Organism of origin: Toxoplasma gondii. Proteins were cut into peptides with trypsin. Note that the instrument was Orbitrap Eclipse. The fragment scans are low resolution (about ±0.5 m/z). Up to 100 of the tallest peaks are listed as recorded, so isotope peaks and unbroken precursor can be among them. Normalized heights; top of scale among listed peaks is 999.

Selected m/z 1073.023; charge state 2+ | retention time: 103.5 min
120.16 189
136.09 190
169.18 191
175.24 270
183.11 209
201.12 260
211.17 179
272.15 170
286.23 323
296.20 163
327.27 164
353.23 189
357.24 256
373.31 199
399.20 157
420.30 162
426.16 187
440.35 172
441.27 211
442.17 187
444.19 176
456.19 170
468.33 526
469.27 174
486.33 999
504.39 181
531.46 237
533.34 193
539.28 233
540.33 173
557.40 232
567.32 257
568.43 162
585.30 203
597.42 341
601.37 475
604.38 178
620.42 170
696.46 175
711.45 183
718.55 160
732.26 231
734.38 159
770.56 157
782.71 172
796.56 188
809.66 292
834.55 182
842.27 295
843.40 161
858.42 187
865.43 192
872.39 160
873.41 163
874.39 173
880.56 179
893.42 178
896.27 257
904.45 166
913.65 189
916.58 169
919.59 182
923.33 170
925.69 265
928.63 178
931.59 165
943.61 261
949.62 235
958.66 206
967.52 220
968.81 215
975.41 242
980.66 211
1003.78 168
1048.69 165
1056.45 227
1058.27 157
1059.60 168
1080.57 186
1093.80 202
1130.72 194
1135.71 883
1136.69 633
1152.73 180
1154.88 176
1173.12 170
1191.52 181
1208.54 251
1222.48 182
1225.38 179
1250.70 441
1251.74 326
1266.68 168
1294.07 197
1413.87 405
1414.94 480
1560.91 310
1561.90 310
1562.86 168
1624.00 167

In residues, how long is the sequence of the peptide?
Peptide length = 20 residues.

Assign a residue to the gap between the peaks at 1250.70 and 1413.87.
The gap comes to 163.17. The residue that fits is tyrosine (Y), residue mass 163.06.

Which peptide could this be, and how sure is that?
1) EALGDVFYDPASALVTSDFK [firm]

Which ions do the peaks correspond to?
immonium F	120.16
immonium Y	136.09
b2-H2O+	183.11
b2+	201.12
a3+	286.23
b3-H2O+	296.20
b4-H2O+	353.23
b5-H2O+	468.33
b5-H2O+ M+1	469.27
b5+	486.33
a6+	557.40
b6-H2O+	567.32
b6+	585.30
y5+	597.42
y6+	696.46
y7+	809.66
y8+	880.56
y17++	916.58
y9-H2O+	949.62
y9+	967.52
y11+	1135.71
y11+ M+1	1136.69
y12+	1250.70
y12+ M+1	1251.74
y13+	1413.87
y14+	1560.91
y14+ M+1	1561.90